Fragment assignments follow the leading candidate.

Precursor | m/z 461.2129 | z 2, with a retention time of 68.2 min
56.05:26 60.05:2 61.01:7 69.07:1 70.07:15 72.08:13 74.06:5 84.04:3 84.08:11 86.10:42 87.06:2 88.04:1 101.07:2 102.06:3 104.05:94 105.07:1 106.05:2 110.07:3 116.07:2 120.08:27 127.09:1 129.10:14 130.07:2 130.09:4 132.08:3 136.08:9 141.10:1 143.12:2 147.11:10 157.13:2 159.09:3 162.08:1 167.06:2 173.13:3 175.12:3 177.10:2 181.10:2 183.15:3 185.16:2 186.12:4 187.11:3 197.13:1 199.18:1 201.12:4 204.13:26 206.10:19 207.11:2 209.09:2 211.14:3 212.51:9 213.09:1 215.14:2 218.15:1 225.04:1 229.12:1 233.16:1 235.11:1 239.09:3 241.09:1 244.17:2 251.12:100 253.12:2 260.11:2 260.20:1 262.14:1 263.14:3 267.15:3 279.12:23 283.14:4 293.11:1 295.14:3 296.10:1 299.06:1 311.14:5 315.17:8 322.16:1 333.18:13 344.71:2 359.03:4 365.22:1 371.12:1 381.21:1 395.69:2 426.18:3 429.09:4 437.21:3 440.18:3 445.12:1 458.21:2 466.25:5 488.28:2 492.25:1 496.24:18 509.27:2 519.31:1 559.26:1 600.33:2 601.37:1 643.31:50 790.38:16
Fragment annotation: [(147.11, "y1"), (204.13, "y2"), (333.18, "y3"), (496.24, "y4"), (643.31, "y5"), (322.16, "y5++"), (790.38, "y6"), (395.69, "y6++"), (279.12, "b2"), (426.18, "b3"), (129.10, "y1-H2O"), (130.09, "y1-NH3"), (186.12, "y2-H2O"), (187.11, "y2-NH3"), (315.17, "y3-H2O"), (251.12, "a2"), (267.15, "FF-CO internal"), (283.14, "FY-CO internal"), (293.11, "YE internal"), (295.14, "FF internal"), (311.14, "FY internal"), (440.18, "FYE internal"), (458.21, "FFY internal"), (84.04, "Imm-E-H2O"), (84.08, "Imm-K-NH3"), (102.06, "Imm-E"), (104.05, "Imm-M"), (120.08, "Imm-F"), (136.08, "Imm-Y")]
Peptide: MFFYEGK
Certainty: very high, 99%
Mods: none | Elemental formula: C45H60N8O11S | Calculated mass: 920.4102 Da | Bond coverage: 6 of 6 | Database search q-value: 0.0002 | Residues the ladder does not order: none

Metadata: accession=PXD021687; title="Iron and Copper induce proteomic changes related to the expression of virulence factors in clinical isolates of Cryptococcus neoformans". Sampled organism(s): Cryptococcus neoformans VNI. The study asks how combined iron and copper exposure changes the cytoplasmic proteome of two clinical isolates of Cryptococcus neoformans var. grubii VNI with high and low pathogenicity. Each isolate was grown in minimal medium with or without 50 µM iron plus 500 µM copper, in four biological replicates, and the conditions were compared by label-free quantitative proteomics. Protease for the digest: trypsin. Data acquired on Q Exactive HF.